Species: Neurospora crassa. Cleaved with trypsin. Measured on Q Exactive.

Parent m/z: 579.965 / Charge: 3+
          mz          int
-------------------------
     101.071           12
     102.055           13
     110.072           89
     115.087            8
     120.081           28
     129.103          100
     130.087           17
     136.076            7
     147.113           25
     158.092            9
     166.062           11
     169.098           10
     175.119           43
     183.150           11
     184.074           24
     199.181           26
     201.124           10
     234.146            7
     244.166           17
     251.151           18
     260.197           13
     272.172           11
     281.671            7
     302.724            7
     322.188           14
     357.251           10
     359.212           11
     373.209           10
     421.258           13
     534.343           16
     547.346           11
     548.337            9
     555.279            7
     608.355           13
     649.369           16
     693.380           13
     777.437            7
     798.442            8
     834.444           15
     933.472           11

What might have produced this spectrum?
VKAS[Phospho]PPMLGQDLVFR
Conf.: 0.99

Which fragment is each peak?
101.071: imm. Q; 120.081: imm. F; 158.092: y1-NH3; 175.119: y1; 281.671: b6-H3PO4 2+; 322.188: y2; 421.258: y3; 534.343: y4; 649.369: y5; 693.380: b7-H3PO4; 777.437: y6; 834.444: y7

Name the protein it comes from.
Uncharacterized protein (NCU08709, Q1K8W1), residues 375 to 389.